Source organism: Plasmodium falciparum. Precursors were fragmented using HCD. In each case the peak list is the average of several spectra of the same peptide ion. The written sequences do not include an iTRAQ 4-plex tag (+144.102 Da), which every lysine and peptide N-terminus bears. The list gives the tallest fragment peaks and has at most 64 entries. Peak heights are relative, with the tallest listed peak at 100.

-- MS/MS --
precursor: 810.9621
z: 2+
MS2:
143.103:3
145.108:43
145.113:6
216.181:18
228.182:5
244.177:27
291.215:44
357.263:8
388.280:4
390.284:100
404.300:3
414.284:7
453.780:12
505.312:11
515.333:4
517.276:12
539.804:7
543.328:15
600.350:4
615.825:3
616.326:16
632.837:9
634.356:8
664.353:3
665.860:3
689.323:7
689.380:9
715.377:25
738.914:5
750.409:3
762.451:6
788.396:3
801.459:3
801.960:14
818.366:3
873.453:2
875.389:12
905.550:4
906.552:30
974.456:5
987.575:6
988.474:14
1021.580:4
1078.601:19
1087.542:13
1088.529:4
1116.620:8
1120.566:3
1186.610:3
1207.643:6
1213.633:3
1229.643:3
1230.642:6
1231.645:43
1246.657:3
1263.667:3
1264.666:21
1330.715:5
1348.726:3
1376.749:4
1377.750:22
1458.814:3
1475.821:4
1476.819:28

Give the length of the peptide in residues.
11 residues in total.

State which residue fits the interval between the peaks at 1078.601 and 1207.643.
The gap comes to 129.042. The residue that fits is glutamate (E), residue mass 129.043.

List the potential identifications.
VLGEGDKEDVK
Confidence in the match: firm
Not ruled out: none

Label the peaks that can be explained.
whole tag 145.108, a_1 216.181, b_1 244.177, y_1 291.215, b_2 357.263, y_2 390.284, b_3 414.284, y_5++ 453.780, y_3 505.312, a_4 515.333, DKE internal 517.276, y_7++ 539.804, b_4 543.328, b_5 600.350, b_9++ 616.326, y_9++ 632.837, y_4 634.356, b_10++ 665.860, y_10++ 689.380, b_6 715.377, precursor-H2O++ 801.960, y_5 906.552, b_7 987.575, y_6 1021.580, y_7 1078.601, b_8 1116.620, y_8 1207.643, b_9-H2O 1213.633, b_9 1231.645, y_9-H2O 1246.657, y_9 1264.666, b_10 1330.715, y_10 1377.750

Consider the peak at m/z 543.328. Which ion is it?
The ion b_4 gives the peak at m/z 543.328; it corresponds to the first 4 residues (VLGE), charge 1+.